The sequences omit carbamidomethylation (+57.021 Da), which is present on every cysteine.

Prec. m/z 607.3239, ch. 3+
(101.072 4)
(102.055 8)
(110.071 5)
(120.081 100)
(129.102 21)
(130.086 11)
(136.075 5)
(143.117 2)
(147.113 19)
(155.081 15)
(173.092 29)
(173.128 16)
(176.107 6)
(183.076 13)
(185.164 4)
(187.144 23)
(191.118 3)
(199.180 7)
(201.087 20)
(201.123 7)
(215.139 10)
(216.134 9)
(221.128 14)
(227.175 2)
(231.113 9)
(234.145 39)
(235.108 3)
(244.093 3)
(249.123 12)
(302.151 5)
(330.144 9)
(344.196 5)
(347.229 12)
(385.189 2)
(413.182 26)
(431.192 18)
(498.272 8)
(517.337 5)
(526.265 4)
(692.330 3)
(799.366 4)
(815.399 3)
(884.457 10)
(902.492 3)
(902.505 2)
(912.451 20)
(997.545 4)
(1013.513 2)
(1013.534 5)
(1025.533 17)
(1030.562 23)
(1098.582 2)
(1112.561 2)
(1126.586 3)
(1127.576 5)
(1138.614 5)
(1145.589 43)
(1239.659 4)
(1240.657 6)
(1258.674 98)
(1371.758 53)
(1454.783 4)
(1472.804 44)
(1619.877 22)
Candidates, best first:
- EAFTIIDQNRDGIISK - 99%
Formula: C79H130N22O27
Matched intensity: 80%
Neutral mass: 1818.950 Da
Residues whose order the peaks leave open: E1-A2, N9-D11, G12-I13
Ions assigned:
- 101.072: immonium Q
- 102.055: a1
- 120.081: immonium F
- 129.102: y1-H2O
- 130.086: y1-NH3
- 147.113: y1
- 173.092: a2
- 173.128: internal IS-CO
- 183.076: b2-H2O
- 187.144: internal TI-CO
- 199.180: internal II-CO
- 201.087: b2
- 201.123: internal IS
- 215.139: internal TI
- 216.134: y2-H2O
- 221.128: internal FT-CO
- 227.175: internal II
- 231.113: internal FT-H2O
- 234.145: y2
- 244.093: internal DQ
- 249.123: internal FT
- 330.144: b3-H2O
- 347.229: y3
- 431.192: b4-H2O
- 517.337: y5
- 902.505: y8
- 1013.534: y9-NH3
- 1030.562: y9
- 1127.576: y10-H2O
- 1145.589: y10
- 1240.657: y11-H2O
- 1258.674: y11
- 1371.758: y12
- 1454.783: y13-H2O
- 1472.804: y13
- 1619.877: y14

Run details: This one is from Danio rerio. Enzyme used for proteolysis: trypsin. Mass spectrometer used: Q Exactive. Charge deconvolution was applied to those fragments whose charge was readable.